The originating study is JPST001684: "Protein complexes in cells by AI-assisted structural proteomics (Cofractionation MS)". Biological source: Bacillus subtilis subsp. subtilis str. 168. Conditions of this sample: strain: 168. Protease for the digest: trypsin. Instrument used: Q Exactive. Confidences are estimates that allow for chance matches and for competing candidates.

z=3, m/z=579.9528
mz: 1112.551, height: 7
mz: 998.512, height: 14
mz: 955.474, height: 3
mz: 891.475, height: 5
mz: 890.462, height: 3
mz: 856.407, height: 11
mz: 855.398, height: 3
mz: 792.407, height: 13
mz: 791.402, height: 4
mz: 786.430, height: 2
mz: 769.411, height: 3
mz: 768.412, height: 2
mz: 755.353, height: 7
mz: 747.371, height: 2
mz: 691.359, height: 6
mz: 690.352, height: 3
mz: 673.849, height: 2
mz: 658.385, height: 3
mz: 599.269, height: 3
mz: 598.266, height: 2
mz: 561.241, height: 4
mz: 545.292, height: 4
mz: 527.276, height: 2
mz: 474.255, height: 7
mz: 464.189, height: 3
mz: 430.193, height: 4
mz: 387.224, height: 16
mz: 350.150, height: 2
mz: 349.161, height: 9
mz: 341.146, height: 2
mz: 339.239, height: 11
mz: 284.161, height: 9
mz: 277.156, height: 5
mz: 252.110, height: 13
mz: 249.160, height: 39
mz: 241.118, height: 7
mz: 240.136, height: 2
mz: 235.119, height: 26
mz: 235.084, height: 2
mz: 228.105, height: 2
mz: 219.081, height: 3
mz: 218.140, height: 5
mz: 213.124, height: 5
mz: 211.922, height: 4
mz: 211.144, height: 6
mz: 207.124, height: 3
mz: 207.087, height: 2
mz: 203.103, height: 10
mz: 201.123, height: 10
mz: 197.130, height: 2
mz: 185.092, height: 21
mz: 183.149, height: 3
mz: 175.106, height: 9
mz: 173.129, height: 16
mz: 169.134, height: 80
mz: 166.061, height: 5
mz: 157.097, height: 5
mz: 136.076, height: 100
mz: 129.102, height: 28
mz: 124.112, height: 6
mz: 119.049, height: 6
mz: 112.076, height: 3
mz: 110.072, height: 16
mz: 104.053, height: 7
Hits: {"YIDPHNPDQLASPE(+14.02)K": "75%", "another sequence or form": "25%"}
Neutral mass: 1736.837 Da
Annotated peaks:
- 136.076: imm(Y)
- 249.160: a2+
- 129.102: y1-H2O+
- 387.224: y3+
- 110.072: imm(H)
- 998.512: y9+
- 349.161: PHN internal
- 474.255: y4+
- 1112.551: y10+
- 277.156: b2+
- 561.241: PHNPD internal
- 545.292: y5+
- 769.411: y7-NH3+
- 464.189: DPHN internal
- 658.385: y6+
- 786.430: y7+
- 527.276: y5-H2O+
- 341.146: PDQ internal
- 768.412: y7-H2O+
- 673.849: y12++